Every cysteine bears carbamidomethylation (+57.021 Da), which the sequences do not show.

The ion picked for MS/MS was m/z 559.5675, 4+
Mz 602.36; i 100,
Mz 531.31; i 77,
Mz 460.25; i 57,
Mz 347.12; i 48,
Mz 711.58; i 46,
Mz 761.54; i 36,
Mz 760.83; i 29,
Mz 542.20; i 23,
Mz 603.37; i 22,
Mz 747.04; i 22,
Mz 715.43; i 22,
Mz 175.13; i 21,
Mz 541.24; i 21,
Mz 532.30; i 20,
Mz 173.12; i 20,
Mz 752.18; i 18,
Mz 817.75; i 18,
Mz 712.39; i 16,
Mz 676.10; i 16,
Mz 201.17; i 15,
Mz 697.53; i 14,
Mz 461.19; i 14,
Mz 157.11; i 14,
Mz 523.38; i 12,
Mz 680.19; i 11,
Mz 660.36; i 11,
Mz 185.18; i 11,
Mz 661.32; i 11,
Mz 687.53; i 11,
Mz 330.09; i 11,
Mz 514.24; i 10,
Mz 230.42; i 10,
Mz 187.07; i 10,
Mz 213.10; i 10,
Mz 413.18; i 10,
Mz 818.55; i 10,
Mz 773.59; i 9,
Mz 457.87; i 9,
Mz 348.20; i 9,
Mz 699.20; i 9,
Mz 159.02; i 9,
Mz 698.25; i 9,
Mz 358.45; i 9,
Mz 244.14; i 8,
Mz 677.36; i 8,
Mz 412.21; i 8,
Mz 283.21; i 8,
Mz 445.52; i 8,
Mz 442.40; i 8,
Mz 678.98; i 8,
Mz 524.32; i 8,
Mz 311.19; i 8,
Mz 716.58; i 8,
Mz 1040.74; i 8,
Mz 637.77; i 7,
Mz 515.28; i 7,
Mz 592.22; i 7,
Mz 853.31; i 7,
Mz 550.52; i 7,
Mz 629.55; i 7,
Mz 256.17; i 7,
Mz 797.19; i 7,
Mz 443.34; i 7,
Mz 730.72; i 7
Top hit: TVNTKRVIQYFAVIAAIGDR
Chance of being right: 0.90
Elemental formula: C101H167N29O28 | Theoretical neutral mass: 2234.2535 Da | Precursor mass error: -5.6 ppm | Explained intensity: 58% | Backbone bonds with an ion: 10 of 19 | Protein: Myosin-7 (MYH7, P12883) | Precursor neutral mass: 2234.241 Da
Peak identities:
Mz 602.36; i 100; annotation y6,
Mz 531.31; i 77; annotation y5,
Mz 460.25; i 57; annotation y4,
Mz 347.12; i 48; annotation y3,
Mz 711.58; i 46; annotation b12(2+),
Mz 761.54; i 36; annotation none,
Mz 760.83; i 29; annotation b13(2+),
Mz 542.20; i 23; annotation none,
Mz 603.37; i 22; annotation y6 iso1,
Mz 747.04; i 22; annotation none,
Mz 715.43; i 22; annotation y7,
Mz 175.13; i 21; annotation y1,
Mz 541.24; i 21; annotation none,
Mz 532.30; i 20; annotation y5 iso1,
Mz 173.12; i 20; annotation a2,
Mz 752.18; i 18; annotation b13-18(2+),
Mz 817.75; i 18; annotation b14(2+),
Mz 712.39; i 16; annotation none,
Mz 676.10; i 16; annotation b11(2+),
Mz 201.17; i 15; annotation b2,
Mz 697.53; i 14; annotation none,
Mz 461.19; i 14; annotation y4 iso1,
Mz 157.11; i 14; annotation y1-18,
Mz 523.38; i 12; annotation none,
Mz 680.19; i 11; annotation none,
Mz 660.36; i 11; annotation none,
Mz 185.18; i 11; annotation none,
Mz 661.32; i 11; annotation none,
Mz 687.53; i 11; annotation none,
Mz 330.09; i 11; annotation none,
Mz 514.24; i 10; annotation y5-17,
Mz 230.42; i 10; annotation none,
Mz 187.07; i 10; annotation none,
Mz 213.10; i 10; annotation none,
Mz 413.18; i 10; annotation none,
Mz 818.55; i 10; annotation none,
Mz 773.59; i 9; annotation none,
Mz 457.87; i 9; annotation none,
Mz 348.20; i 9; annotation none,
Mz 699.20; i 9; annotation none,
Mz 159.02; i 9; annotation none,
Mz 698.25; i 9; annotation none,
Mz 358.45; i 9; annotation y7(2+),
Mz 244.14; i 8; annotation none,
Mz 677.36; i 8; annotation none,
Mz 412.21; i 8; annotation none,
Mz 283.21; i 8; annotation none,
Mz 445.52; i 8; annotation none,
Mz 442.40; i 8; annotation y4-18,
Mz 678.98; i 8; annotation none,
Mz 524.32; i 8; annotation none,
Mz 311.19; i 8; annotation none,
Mz 716.58; i 8; annotation y7 iso1,
Mz 1040.74; i 8; annotation b9,
Mz 637.77; i 7; annotation none,
Mz 515.28; i 7; annotation none,
Mz 592.22; i 7; annotation none,
Mz 853.31; i 7; annotation b15(2+),
Mz 550.52; i 7; annotation none,
Mz 629.55; i 7; annotation none,
Mz 256.17; i 7; annotation none,
Mz 797.19; i 7; annotation none,
Mz 443.34; i 7; annotation none,
Mz 730.72; i 7; annotation none

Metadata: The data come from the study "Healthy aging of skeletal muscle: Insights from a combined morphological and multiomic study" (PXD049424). The sample under study is from Homo sapiens. Sample details: material: skeletal muscle biopsy; clinical group: healthy (no neuromuscular disorder); extract: whole tissue protein lysate, tryptic digest. Proteolysis: trypsin. Fragmentation was carried out by HCD, with Orbitrap Fusion Lumos as the instrument. Low-resolution MS/MS; allow 0.5 m/z on fragment masses.